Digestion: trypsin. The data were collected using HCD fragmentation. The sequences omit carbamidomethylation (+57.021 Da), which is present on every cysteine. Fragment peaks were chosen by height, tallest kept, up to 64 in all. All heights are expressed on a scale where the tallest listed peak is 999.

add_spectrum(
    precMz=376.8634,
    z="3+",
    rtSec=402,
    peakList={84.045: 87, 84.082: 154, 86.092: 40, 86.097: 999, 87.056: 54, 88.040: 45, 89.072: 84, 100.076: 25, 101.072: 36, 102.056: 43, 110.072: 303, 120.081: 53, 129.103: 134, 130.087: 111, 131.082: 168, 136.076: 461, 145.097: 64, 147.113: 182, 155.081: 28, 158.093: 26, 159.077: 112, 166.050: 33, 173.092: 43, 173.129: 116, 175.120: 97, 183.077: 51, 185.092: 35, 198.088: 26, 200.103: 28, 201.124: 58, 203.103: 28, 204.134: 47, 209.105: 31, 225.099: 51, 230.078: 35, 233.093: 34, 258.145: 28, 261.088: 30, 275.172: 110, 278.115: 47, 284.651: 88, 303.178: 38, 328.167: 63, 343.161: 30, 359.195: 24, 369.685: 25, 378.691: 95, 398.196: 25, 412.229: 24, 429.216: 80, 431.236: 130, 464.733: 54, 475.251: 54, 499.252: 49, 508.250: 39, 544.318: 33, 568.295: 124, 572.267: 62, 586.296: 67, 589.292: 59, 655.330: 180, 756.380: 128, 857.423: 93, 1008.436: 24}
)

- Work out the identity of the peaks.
  84.05 (Imm-Q-NH3); 86.10 (Imm-L/I); 101.07 (Imm-Q); 110.07 (Imm-H); 131.08 (int(SA-CO)); 145.10 (int(AT-CO)); 155.08 (int(AT-H2O)); 158.09 (y1-NH3); 159.08 (int(SA)); 173.09 (int(AT)); 173.13 (a2); 175.12 (y1); 185.09 (int(TT-H2O)); 201.12 (b2); 203.10 (int(TT)); 225.10 (int(SH)); 284.65 (y4^2); 303.18 (y2); 328.17 (y5^2); 369.69 (y6-H2O^2); 378.69 (y6^2); 429.22 (y7^2); 431.24 (y3); 464.73 (y8^2); 499.25 (y9-H2O^2); 508.25 (y9^2); 568.30 (y4); 655.33 (y5); 756.38 (y6); 857.42 (y7)

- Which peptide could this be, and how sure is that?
  #1 LSATTSHQQR [99%]

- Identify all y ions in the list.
  y1, y2, y3, y4, y5, y6, y7, y8 and y9.